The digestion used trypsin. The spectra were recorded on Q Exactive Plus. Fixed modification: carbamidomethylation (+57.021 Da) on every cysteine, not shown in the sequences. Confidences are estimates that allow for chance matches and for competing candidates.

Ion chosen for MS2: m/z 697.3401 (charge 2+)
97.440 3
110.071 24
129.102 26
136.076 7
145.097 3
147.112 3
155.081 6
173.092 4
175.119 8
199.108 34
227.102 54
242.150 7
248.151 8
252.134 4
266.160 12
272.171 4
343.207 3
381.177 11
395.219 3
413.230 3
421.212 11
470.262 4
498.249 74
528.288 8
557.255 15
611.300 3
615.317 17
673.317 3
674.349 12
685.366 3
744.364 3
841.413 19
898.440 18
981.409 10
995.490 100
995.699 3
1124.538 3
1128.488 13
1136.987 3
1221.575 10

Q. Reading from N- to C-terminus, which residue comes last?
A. Residue: arginine (R).

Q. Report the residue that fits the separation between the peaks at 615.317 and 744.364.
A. A difference of 129.047 is observed; it matches glutamate (E), residue mass 129.043.

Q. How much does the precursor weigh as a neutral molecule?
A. A neutral mass of 1392.666 Da follows from (m/z − 1.00728) × 2.

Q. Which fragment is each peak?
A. 175.119 = y1 +R | 272.171 = y2 +P | 343.207 = y3 +A | 528.288 = y5 +GQ | 615.317 = y6 +S | 744.364 = y7 +E | 841.413 = y8 +P | 421.212 = y8^2 | 898.440 = y9 +G | 995.490 = y10 +P | 498.249 = y10^2 | 1124.538 = y11 +E | 1221.575 = y12 +P | 611.300 = y12^2 | 173.092 = b2 +AT | 155.081 = b2-H2O | 252.134 = b3-H2O | 381.177 = b4-H2O | 145.097 = a2 | 242.150 = a3 | 199.108 = internal TP | 227.102 = internal PE

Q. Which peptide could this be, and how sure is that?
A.
- ATPEPGPESGQAPR - 99%

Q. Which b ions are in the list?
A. b2.

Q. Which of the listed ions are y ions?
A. y1, y2, y3, y5, y6, y7, y8, y9, y10, y11 and y12.

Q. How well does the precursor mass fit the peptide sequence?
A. The computed m/z is 697.3390; the error is therefore +1.6 ppm.